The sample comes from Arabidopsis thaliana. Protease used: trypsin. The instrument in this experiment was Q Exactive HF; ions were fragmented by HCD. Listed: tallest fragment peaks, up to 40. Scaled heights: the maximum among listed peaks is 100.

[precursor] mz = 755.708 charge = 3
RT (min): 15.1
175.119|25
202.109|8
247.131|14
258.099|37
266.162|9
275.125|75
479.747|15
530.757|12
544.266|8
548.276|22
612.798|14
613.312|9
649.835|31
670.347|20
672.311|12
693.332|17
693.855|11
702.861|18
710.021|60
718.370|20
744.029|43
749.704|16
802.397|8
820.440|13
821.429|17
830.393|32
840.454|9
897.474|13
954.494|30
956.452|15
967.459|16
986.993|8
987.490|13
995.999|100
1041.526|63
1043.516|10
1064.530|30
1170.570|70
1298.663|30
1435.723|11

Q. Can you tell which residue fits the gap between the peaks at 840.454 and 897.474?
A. The gap amounts to 57.020; the matching residue is glycine (G) at residue mass 57.021.

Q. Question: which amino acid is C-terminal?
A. R (arginine).

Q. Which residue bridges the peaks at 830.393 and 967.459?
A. The observed gap, 137.066, agrees with the residue mass of histidine (H), 137.059.

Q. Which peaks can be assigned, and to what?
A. 175.119 = y1, 247.131 = a2, 266.162 = HK internal, 275.125 = b2, 548.276 = b9++, 612.798 = b10++, 649.835 = y13++, 670.347 = y6, 710.021 = y20+++, 718.370 = y14++, 749.704 = parent-H2O+++, 802.397 = a7, 830.393 = b7, 840.454 = y8, 897.474 = y9, 954.494 = y10, 967.459 = b8, 986.993 = y19-H2O++, 987.490 = y19-NH3++, 995.999 = y19++, 1041.526 = y11, 1064.530 = y20++, 1170.570 = y12, 1298.663 = y13, 1435.723 = y14

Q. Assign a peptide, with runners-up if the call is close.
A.
* HHGQEQLHKESGGGLGGMLHR: very high, 99%